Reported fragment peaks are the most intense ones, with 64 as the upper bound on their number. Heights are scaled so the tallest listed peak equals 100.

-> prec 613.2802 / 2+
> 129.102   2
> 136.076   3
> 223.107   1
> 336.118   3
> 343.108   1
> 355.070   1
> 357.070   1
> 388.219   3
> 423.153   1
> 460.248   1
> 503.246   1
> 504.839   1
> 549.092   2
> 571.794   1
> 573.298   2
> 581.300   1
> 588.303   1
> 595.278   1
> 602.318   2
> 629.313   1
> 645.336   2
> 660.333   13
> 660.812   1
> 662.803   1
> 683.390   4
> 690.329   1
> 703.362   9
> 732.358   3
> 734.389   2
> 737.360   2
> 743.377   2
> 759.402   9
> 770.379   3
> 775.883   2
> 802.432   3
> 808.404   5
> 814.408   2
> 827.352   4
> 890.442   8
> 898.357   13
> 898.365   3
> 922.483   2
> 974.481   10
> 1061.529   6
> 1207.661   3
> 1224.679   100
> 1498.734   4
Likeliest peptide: DGYMVSSGNPAK, probable
Error: +1.1 ppm; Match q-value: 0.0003; From protein: 40S ribosomal protein S3 (CHLRE_02g102250v5, A0A2K3E2C7); Protein positions: 111-122; Residues the ladder does not order: D1-Y3, S7-K12
Labelled peaks: 660.33 -> y7; 759.40 -> y8; 890.44 -> y9; 336.12 -> b3; 136.08 -> imm Y; 573.30 -> y6; 129.10 -> y1-H2O
Likely interfering peptide: YSGDVTVDPSGK (2+, m/z 612.79): 388.22 -> y4; 423.15 -> b4; 503.25 -> y5; 602.32 -> y6; 703.36 -> y7; 802.43 -> y8; 974.48 -> y10

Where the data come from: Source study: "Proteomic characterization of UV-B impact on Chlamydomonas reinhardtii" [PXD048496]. The sample analysed here came from Chlamydomonas reinhardtii. Sample conditions: material: cells, membrane-enriched pellet; treatment: control (UV-B blocked); time: 16 h; medium: High Salt Medium. Peptides were produced with trypsin as the protease. Mass spectrometer used: Q Exactive HF.